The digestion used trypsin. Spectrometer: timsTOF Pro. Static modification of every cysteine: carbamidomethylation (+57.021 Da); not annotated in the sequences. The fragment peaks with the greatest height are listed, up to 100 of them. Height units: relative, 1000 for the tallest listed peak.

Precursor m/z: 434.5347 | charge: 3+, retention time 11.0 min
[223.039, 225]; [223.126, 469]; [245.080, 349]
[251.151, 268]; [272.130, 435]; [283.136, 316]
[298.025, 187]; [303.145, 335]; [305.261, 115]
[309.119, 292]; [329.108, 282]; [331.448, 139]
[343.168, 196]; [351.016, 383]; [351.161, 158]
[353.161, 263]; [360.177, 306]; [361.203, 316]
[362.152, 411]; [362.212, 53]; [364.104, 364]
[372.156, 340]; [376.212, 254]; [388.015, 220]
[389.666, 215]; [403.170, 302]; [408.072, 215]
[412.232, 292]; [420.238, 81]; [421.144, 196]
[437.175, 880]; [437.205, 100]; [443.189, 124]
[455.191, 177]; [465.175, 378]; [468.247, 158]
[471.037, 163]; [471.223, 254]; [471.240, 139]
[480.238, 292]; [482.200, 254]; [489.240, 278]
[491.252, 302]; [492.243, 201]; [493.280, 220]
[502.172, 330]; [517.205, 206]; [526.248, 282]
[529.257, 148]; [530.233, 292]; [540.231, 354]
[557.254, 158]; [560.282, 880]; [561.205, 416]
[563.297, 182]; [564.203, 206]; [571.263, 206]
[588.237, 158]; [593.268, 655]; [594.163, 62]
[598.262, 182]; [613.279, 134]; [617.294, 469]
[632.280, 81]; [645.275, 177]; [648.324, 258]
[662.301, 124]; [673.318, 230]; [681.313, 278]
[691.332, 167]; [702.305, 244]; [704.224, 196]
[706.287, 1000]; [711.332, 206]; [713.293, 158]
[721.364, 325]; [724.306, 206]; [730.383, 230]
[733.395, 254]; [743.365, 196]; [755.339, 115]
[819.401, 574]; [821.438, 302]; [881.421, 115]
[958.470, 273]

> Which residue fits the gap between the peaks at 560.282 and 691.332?
The gap is 131.050, which matches methionine (M), residue mass 131.040.

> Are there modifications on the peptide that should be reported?
No, none to report.

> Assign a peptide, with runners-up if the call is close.
EDTHKMAEANR - very high, 99%

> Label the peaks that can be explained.
560.282 (y5); 593.268 (b5-H2O); 819.401 (y7); 272.130 (y2-NH3); 465.175 (b4-H2O); 245.080 (b2); 489.240 (y4); 471.223 (y4-H2O); 673.318 (y6-H2O); 724.306 (b6-H2O); 343.168 (y3-NH3); 691.332 (y6); 529.257 (y9++)

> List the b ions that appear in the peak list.
b2.